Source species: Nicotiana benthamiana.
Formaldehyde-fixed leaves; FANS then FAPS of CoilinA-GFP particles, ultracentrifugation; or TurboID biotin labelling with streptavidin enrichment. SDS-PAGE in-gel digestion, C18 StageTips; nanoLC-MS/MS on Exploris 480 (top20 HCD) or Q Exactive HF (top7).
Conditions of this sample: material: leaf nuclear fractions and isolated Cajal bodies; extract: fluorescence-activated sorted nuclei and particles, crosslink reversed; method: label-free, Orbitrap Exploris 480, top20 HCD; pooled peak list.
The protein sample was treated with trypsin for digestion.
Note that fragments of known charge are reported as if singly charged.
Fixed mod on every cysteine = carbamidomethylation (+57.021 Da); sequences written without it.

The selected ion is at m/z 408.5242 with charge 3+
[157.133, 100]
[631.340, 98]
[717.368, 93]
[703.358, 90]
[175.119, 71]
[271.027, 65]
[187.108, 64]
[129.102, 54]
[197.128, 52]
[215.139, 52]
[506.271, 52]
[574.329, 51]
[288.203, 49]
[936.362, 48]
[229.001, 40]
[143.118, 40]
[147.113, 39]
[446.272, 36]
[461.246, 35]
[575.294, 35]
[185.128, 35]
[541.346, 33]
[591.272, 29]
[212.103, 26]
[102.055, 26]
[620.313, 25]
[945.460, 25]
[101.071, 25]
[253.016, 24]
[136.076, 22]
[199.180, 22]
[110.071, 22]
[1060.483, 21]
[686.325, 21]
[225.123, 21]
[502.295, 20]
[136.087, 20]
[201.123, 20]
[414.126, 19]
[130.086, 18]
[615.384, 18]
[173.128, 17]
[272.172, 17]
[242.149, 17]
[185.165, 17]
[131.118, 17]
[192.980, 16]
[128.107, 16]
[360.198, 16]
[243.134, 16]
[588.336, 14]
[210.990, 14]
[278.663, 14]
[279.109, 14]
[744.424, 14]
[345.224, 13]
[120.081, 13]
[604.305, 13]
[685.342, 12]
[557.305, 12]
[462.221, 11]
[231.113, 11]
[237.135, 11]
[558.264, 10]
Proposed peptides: none found
Observed mass: 1222.551 Da